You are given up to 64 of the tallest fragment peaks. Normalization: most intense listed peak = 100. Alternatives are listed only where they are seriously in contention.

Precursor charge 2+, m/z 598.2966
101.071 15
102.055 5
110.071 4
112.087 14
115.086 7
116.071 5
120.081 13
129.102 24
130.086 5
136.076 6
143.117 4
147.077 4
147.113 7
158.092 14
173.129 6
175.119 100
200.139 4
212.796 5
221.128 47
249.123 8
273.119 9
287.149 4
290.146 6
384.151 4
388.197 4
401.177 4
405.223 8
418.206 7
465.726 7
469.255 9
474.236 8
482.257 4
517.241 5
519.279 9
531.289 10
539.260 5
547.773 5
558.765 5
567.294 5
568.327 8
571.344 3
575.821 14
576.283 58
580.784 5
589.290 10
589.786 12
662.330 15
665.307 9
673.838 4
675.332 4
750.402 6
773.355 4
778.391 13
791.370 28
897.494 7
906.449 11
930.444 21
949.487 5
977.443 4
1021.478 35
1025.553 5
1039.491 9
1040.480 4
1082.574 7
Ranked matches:
1. TFREMLQDR	99%
PTMs: none; Elemental formula: C50H82N16O16S; Calculated monoisotopic mass: 1194.5815 Da; Error: -2.4 ppm; Source protein: LIM domain only 7 (Lmo7, A0AAQ4VMW3); Order not fixed by the main ion series: none
Labelled peaks:
y1	175.119
a2	221.128
b8	1021.478
y6	791.370
y7-NH3	930.444
y5	662.330
imm Q	101.071
imm R-NH3	112.087
y1-NH3	158.092
imm F	120.081
b6	778.391
prec-NH3 2+	589.786
b7	906.449
y4	531.289
prec-H2O 2+	589.290
y2-NH3	273.119
b5	665.307
y7 2+	474.236
b2	249.123
b3	405.223
y7-NH3 2+	465.726
y3	418.206
y2	290.146
y8 2+	547.773
y8-NH3 2+	539.260
b4-NH3	517.241
imm E	102.055
b3-NH3	388.197
y6-H2O	773.355
y3-NH3	401.177

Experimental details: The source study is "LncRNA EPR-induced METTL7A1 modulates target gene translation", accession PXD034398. Biological source: Mus musculus. For digestion, trypsin was used. MS used: Q Exactive.